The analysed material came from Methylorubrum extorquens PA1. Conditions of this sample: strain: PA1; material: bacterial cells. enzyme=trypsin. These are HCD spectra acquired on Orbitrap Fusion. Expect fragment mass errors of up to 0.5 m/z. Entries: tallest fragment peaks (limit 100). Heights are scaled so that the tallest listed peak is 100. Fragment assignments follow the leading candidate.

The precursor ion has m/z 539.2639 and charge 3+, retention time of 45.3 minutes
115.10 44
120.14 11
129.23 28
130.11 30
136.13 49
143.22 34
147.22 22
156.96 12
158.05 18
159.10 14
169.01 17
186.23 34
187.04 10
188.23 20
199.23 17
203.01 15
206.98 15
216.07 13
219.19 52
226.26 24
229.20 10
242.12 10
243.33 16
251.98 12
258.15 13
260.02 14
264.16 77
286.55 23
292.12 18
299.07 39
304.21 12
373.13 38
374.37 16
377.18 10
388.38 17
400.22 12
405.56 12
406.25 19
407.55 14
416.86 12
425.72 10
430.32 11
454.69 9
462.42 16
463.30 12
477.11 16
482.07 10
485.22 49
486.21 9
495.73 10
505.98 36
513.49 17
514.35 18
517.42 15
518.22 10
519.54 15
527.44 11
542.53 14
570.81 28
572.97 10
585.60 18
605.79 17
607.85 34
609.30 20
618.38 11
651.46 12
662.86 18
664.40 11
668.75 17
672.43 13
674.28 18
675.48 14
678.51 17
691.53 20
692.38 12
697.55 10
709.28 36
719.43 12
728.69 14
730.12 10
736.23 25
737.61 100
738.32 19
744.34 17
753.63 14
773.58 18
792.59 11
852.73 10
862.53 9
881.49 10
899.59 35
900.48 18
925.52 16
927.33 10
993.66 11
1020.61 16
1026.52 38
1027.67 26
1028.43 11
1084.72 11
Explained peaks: y1+ +K = 147.22, y3+ +WE = 462.42, y5+ +YK = 753.63, y7+ +GD = 925.52, b2+ +(cam)-AY = 292.12, b3+ +N = 406.25, b6+ +AIT = 691.53, a2+ = 264.16, b1+ or y1-H2O+ = 129.23, y8+ or b9+ = 1026.52, Imm-Y = 136.13, b6+ 13C = 692.38
Candidate: (cam)-AYNAITGDYKWEK - 85%
Modifications: carbamidomethylation on the N-terminus
Molecular formula: C74H106N18O23
Precursor mass error: +1.3 ppm
Intensity explained: 17%
Bonds covered: 6 of 12
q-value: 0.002